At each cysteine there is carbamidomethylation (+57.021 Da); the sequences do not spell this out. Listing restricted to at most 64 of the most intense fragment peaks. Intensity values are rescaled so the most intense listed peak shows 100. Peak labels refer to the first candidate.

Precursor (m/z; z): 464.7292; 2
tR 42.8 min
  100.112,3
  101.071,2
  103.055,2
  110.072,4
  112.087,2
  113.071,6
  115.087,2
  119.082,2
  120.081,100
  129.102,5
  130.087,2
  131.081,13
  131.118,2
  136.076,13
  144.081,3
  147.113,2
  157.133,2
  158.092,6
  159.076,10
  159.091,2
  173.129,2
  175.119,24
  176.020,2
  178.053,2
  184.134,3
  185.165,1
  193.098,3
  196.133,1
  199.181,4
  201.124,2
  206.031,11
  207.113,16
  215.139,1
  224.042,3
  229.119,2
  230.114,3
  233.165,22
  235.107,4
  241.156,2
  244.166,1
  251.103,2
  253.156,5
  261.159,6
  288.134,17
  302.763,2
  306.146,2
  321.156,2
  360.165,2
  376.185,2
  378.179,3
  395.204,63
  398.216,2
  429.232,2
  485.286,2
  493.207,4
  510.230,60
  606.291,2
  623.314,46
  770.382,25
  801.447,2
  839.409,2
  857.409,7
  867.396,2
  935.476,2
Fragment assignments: 112.087 (Imm-R-NH3) | 120.081 (Imm-F) | 131.081 (a2) | 136.076 (Imm-Y) | 158.092 (y1-NH3) | 159.076 (b2) | 175.119 (y1) | 201.124 (internal ID-CO) | 207.113 (internal SF-CO) | 229.119 (internal ID) | 233.165 (internal FI-CO) | 235.107 (internal SF) | 261.159 (internal FI) | 288.134 (b3-H2O) | 306.146 (b3) | 321.156 (y2-NH3) | 376.185 (internal FID) | 378.179 (y3-NH3) | 395.204 (y3) | 493.207 (y4-NH3) | 510.230 (y4) | 606.291 (y5-NH3) | 623.314 (y5) | 770.382 (y6) | 839.409 (y7-H2O) | 857.409 (y7)
Rank 1: ASFIDGYR [0.50]; ASFLDGYR [0.50]
Leucine and isoleucine cannot be told apart here.
Observed mass: 927.444 Da

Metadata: The study's record names Mus musculus and Rattus norvegicus. Peptides were produced with trypsin as the protease.